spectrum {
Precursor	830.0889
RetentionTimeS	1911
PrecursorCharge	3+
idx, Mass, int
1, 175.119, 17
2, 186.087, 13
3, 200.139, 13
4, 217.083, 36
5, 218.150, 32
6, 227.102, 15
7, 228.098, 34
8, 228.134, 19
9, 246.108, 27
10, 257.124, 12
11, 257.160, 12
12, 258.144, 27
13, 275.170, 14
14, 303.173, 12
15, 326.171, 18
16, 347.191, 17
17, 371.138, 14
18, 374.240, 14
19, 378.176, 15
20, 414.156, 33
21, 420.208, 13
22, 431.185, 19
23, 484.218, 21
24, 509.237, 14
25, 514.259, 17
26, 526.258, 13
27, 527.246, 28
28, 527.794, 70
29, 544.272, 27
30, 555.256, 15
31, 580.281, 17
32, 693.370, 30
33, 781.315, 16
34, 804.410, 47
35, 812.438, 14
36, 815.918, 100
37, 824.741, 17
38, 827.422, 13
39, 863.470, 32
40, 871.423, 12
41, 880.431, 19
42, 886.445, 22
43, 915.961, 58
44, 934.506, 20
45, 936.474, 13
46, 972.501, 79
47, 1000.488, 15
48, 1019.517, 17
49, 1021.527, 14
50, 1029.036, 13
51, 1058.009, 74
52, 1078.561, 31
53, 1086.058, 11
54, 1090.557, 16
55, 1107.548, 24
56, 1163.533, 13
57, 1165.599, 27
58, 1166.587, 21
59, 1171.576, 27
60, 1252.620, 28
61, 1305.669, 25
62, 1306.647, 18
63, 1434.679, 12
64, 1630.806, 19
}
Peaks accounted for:
m/z 275.170: y(2)
m/z 374.240: y(3)
m/z 509.237: y(10)^2
m/z 1434.679: y(15)
m/z 1166.587: y(23)^2
m/z 527.794: b(9)^2
m/z 886.445: b(18)^2
m/z 1000.488: b(20)^2
m/z 1058.009: b(21)^2
m/z 1107.548: b(22)^2
m/z 1171.576: b(23)^2
m/z 257.160: y(2)-H2O
m/z 258.144: y(2)-NH3
Candidates, best first:
1. RRPMALTLDASTASADGGVEDVQK [probable, 90%]
PTMs: none | Explained intensity: 22% | Bond coverage: 8 of 23 | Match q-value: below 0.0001 | Measured neutral mass: 2487.245 Da | Order not shown by the fragments: R2-D9, A10-S14, A15-G18, V19-E20
Apparently also in the isolation window: SSAANIIAEPEVSQASKPSSISDAK (3+), giving y(2) 218.150, b(3) 246.108, y(4) 420.208, b(5) 431.185, b(6) 544.272, y(8) 804.410, y(13) 1305.669

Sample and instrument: The sample derives from Giardia duodenalis assemblage B. Sample details: strain: WBC6; material: trophozoites; genotype: wild type (untransfected); medium: modified TYI-S-33. Proteolytic enzyme: trypsin. The mass spectrometer used was Q Exactive HF, with HCD as the fragmentation method.